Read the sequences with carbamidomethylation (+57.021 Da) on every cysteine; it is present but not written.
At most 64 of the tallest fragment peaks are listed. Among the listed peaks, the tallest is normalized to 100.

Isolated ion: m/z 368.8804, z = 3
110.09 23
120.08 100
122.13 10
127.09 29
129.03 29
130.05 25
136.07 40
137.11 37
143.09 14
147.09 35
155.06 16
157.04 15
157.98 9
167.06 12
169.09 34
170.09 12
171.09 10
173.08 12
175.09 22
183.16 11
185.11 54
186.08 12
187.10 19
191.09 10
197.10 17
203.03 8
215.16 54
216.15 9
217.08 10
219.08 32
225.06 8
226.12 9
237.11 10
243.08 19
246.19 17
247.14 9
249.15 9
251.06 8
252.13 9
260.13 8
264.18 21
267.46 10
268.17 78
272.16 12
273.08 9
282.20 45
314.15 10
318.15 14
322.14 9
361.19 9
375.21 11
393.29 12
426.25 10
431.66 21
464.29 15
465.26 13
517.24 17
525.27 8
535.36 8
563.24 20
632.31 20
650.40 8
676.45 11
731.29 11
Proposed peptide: LELVDSR[+10.0083]PR[+10.0083] [near certain]
PTMs: a heavy SILAC label on R7 and a heavy SILAC label on R9
Theoretical neutral mass: 1103.6202 Da
Error: -0.7 ppm
Share of listed intensity explained: 30%
Bond coverage: 6 of 8
Measured neutral mass: 1103.619 Da
Order not fixed by the main ion series: L1-E2, S6-R7
Explained peaks:
m/z 185.11: y1+
m/z 282.20: y2+
m/z 535.36: y4+
m/z 268.17: y4++
m/z 650.40: y5+
m/z 375.21: y6++
m/z 431.66: y7++
m/z 243.08: b2+
m/z 167.06: y1-H2O+
m/z 264.18: y2-H2O+
m/z 219.08: b4-H2O++
m/z 215.16: a2+
m/z 225.06: b2-H2O+ or y3++

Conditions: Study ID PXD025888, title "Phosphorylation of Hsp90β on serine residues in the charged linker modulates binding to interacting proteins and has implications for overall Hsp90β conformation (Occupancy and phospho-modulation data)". The sample derives from Homo sapiens. Instrument for these spectra: Orbitrap Fusion. MS2 resolution: low (0.5 m/z tolerance).